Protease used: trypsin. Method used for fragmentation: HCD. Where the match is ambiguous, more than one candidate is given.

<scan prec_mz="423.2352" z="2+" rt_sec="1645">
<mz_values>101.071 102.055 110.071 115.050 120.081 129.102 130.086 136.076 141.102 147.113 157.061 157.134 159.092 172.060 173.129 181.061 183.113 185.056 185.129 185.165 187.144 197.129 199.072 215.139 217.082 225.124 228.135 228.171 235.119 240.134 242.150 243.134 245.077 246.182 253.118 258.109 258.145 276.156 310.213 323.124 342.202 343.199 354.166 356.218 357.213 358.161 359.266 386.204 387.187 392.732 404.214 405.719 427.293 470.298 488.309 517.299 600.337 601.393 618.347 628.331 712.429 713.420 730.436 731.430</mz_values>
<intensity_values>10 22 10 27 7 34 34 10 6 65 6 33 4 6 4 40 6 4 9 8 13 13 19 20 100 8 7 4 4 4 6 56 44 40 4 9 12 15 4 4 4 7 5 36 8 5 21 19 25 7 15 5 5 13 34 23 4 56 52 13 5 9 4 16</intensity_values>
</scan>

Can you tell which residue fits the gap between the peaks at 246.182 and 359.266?
The gap amounts to 113.084; the matching residue is leucine or isoleucine (L/I) at residue mass 113.084.

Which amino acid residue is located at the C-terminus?
Lysine [K].

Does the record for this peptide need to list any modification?
None.

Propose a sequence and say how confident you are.
DELELVK
Confidence: confident

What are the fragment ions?
147.113 y(1); 246.182 y(2); 359.266 y(3); 488.309 y(4); 601.393 y(5); 730.436 y(6); 245.077 b(2); 358.161 b(3); 129.102 y(1)-H2O; 130.086 y(1)-NH3; 228.171 y(2)-H2O; 470.298 y(4)-H2O; 712.429 y(6)-H2O; 217.082 a(2); 342.202 int. ELV; 356.218 int. LEL; 102.055 Imm-E

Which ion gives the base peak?
What appears at m/z 217.082 is a(2), namely the first 2 residues (DE), charge 1+, minus CO.

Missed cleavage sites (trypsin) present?
The peptide contains none.

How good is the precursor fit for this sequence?
Against the calculated m/z of 423.2344, the error is +1.9 ppm.

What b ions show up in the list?
b2 and b3.